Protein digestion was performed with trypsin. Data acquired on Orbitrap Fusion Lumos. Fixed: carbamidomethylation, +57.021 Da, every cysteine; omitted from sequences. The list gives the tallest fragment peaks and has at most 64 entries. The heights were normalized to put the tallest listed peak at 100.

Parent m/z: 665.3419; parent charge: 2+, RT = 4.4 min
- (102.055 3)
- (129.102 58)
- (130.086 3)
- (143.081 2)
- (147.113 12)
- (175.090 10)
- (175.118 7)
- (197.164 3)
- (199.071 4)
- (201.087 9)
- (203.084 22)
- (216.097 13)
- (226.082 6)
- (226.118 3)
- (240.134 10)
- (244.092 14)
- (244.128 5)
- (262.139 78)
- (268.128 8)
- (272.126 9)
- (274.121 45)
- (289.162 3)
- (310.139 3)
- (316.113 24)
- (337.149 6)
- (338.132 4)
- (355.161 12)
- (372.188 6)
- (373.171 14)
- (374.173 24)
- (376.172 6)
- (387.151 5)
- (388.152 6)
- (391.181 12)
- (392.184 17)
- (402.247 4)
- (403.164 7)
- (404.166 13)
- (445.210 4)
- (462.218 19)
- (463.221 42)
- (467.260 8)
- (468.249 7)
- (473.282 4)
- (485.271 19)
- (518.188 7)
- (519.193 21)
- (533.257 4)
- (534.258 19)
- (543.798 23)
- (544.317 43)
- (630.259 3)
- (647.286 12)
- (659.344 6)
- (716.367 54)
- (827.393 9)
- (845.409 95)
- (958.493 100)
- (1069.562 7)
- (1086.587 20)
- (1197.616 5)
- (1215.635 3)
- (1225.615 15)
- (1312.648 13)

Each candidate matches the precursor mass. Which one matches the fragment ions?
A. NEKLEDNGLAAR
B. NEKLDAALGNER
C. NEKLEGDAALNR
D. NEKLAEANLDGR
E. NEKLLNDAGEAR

The answer is NEKLEGDAALNR, option C. For the b and y ions, the match counts are 10 for A, 10 for B, 15 for C, 9 for D and 9 for E.

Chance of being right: 99%
What each peak is:
mz,ion
175.118,y1
289.162,y2
402.247,y3
473.282,y4
544.317,y5
659.344,y6
716.367,y7
845.409,y8
958.493,y9
1086.587,y10
543.798,y10^2+
1215.635,y11
244.092,b2
372.188,b3
485.271,b4
827.393,y8-H2O
1069.562,y10-NH3
1197.616,y11-H2O
226.082,b2-H2O
355.161,b3-NH3
467.260,b4-H2O
468.249,b4-NH3
216.097,a2
143.081,internal-AA
102.055,Imm-E